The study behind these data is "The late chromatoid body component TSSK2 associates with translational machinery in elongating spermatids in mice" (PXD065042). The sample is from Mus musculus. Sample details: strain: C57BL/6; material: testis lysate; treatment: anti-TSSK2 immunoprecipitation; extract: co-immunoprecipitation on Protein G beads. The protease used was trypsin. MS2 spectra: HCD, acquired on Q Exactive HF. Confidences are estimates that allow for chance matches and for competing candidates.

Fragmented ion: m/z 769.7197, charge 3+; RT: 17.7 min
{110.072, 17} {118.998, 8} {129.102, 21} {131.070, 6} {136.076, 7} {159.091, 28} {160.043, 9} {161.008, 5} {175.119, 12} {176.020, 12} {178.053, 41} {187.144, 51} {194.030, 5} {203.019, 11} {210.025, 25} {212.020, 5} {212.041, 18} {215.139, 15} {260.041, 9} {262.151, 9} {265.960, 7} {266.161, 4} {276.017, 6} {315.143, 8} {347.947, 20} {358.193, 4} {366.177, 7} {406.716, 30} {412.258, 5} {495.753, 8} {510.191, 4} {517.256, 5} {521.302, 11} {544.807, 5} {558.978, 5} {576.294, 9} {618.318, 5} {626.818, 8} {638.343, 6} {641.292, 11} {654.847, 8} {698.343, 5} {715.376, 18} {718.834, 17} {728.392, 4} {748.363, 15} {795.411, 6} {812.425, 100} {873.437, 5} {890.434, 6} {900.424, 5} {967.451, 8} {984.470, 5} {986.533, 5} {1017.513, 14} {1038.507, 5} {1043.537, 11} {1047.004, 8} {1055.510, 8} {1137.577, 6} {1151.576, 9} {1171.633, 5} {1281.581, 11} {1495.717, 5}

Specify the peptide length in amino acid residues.
A total of 21 residues.

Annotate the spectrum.
imm(H) (110.07), imm(W) (159.09), y1+ (175.12), a2+ (187.14), b2+ (215.14), y2+ (262.15), internal WQ (315.14), y7++ (358.19), y8++ (406.72), y6+ (618.32), b10++ (626.82), y7-NH3+ (698.34), y7+ (715.38), b13++ (748.36), y8+ (812.43), b7+ (873.44), y10-NH3+ (967.45), y10+ (984.47), b8+ (986.53), y19++ (1047.00), y11+ (1055.51), b13+ (1495.72)

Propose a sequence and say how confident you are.
TIWQSKEIHEAGDPPAGVESR
Assignment confidence: 0.99
Also possible: nothing close

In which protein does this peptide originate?
Testis-specific serine kinase substrate (Tsks, O54887), residues 8 to 28.